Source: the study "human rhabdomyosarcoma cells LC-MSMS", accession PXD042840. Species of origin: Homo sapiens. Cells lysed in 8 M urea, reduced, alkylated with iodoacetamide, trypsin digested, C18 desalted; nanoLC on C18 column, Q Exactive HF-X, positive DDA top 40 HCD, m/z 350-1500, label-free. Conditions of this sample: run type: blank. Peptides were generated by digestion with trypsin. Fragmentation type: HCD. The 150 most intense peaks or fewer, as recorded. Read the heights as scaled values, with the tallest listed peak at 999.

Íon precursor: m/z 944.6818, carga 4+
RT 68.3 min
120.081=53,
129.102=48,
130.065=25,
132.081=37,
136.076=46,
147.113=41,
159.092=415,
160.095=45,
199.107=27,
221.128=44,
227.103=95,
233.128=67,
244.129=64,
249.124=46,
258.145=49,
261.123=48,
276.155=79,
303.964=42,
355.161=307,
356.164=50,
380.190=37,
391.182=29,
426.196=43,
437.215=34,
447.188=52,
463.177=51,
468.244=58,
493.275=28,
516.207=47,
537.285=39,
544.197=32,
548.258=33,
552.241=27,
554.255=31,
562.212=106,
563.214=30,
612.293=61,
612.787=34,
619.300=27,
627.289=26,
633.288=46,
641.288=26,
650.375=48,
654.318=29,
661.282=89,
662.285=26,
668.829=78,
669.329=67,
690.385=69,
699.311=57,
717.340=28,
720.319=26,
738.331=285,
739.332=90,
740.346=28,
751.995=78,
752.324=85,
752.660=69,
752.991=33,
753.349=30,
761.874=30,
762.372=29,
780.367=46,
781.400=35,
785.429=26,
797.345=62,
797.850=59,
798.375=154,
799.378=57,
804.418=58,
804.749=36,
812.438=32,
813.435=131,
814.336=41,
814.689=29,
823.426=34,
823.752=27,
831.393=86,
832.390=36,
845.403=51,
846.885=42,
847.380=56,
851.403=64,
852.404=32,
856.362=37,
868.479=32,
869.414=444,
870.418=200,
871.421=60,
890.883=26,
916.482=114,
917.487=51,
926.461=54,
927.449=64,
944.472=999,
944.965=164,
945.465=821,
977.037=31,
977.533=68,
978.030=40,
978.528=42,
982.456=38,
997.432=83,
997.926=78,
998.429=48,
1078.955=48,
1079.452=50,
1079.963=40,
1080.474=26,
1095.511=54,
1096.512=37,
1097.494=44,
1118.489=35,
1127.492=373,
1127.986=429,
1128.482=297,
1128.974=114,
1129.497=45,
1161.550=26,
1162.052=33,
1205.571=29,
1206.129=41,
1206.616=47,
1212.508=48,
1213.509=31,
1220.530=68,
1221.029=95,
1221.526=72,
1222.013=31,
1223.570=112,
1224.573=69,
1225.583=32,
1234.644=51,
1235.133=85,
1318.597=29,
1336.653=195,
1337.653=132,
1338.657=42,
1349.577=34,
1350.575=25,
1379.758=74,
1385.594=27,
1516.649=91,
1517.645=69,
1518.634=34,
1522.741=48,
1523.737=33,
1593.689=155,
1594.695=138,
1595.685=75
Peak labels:
147.11: y(1)
276.16: y(2)
391.18: y(3)
554.26: y(4)
641.29: y(5)
738.33: y(6)
982.46: y(8)
1097.49: y(9)
1212.51: y(10)
1349.58: y(11)
1593.69: y(13)
797.35: y(13)++
846.89: y(14)++
997.43: y(17)++
1078.96: y(18)++
1127.49: y(19)++
752.00: y(19)+++
1220.53: y(20)++
380.19: b(3)
437.22: b(4)
552.24: b(5)
699.31: b(6)
798.38: b(7)
869.41: b(8)
1095.51: b(10)
548.26: b(10)++
1223.57: b(11)
612.29: b(11)++
1336.65: b(12)
668.83: b(12)++
1522.74: b(13)
761.87: b(13)++
129.10: y(1)-H2O
258.15: y(2)-H2O
720.32: y(6)-H2O
1118.49: y(19)-H2O++
780.37: b(7)-H2O
851.40: b(8)-H2O
1205.57: b(11)-H2O
753.35: b(13)-NH3++
199.11: int PE-CO
227.10: int PE
233.13: int PY-CO
261.12: int PY
355.16: int PEQ
426.20: int APEQ
447.19: int PYGE
468.24: int PEQL
562.21: int PYGED
661.28: int PYGEDV
120.08: immonium F
136.08: immonium Y
159.09: immonium W
160.10: immonium W isotope
356.16: int PEQ isotope
563.21: int PYGED isotope
662.29: int PYGEDV isotope
669.33: b(12)++ isotope
739.33: y(6) isotope
752.32: y(19)+++ isotope
752.66: y(19)+++ 2nd isotope
752.99: y(19)+++ 3rd isotope
762.37: b(13)++ isotope
797.85: y(13)++ isotope
799.38: b(7) isotope
847.38: y(14)++ isotope
852.40: b(8)-H2O isotope
870.42: b(8) isotope
871.42: b(8) 2nd isotope
997.93: y(17)++ isotope
998.43: y(17)++ 2nd isotope
1079.45: y(18)++ isotope
1079.96: y(18)++ 2nd isotope
1080.47: y(18)++ 3rd isotope
1096.51: b(10) isotope
1127.99: y(19)++ isotope
1128.48: y(19)++ 2nd isotope
1128.97: y(19)++ 3rd isotope
1213.51: y(10) isotope
1221.03: y(20)++ isotope
1221.53: y(20)++ 2nd isotope
1224.57: b(11) isotope
1225.58: b(11) 2nd isotope
1337.65: b(12) isotope
1338.66: b(12) 2nd isotope
1350.58: y(11) isotope
1523.74: b(13) isotope
1594.70: y(13) isotope
1595.69: y(13) 2nd isotope
Possible identities:
#1 ELHGDFVAPEQLWPYGEDVPFHDDLMPSYDEK, probability 99%
Modifications: none | Elemental formula: C173H239N39O55S | Explained intensity: 62% | Source protein: Protein O-mannose kinase (POMK, Q9H5K3) | Organism: Homo sapiens | Neutral mass: 3774.698 Da